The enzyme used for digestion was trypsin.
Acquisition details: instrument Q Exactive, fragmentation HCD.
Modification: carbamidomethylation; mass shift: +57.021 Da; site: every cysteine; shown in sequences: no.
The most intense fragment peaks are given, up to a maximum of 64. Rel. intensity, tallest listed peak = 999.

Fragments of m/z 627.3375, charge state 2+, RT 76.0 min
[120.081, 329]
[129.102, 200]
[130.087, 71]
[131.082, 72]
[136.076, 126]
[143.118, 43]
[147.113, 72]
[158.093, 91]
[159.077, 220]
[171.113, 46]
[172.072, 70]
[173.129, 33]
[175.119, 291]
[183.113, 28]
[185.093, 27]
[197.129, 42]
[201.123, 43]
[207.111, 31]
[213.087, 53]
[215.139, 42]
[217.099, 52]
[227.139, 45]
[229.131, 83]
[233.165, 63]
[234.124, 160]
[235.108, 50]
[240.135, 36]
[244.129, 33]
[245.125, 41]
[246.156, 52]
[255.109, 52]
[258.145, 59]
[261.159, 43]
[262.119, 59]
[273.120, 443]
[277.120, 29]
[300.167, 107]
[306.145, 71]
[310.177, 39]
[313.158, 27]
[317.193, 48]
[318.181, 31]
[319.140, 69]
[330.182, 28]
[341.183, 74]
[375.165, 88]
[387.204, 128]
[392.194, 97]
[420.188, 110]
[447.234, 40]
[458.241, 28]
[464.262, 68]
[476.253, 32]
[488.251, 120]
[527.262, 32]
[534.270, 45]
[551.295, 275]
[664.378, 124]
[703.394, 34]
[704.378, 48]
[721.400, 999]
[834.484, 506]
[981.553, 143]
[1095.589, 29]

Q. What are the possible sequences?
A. TGNFLGISFAAR, probability 0.99

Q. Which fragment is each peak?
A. 721.400 (y7); 834.484 (y8); 273.120 (b3); 120.081 (imm(F)); 175.119 (y1); 551.295 (y5); 159.077 (b2); 234.124 (int. NF-CO); 981.553 (y9); 664.378 (y6); 420.188 (b4); 300.167 (y3-NH3); 392.194 (a4); 158.093 (y1-NH3); 229.131 (y2-NH3); 131.082 (a2); 306.145 (int. SFA); 172.072 (int. GN); 319.140 (int. GNF); 464.262 (y4); 233.165 (int. FL-CO); 262.119 (int. NF); 258.145 (int. GIS); 255.109 (b3-H2O); 217.099 (int. SF-H2O); 246.156 (y2); 235.108 (int. SF); 317.193 (y3); 704.378 (y7-NH3); 171.113 (int. LG); 534.270 (y5-NH3); 261.159 (int. FL); 143.118 (int. LG-CO); 201.123 (int. IS); 245.125 (a3); 447.234 (y4-NH3); 240.135 (int. GIS-H2O); 703.394 (y7-H2O); 173.129 (int. IS-CO); 318.181 (int. FLG); 207.111 (int. SF-CO); 1095.589 (y10); 183.113 (int. IS-H2O)

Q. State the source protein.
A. Outer membrane protein beta-barrel domain-containing protein (TDE_0014, Q73RS1), residues 191 to 202.

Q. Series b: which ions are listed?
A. b2, b3 and b4.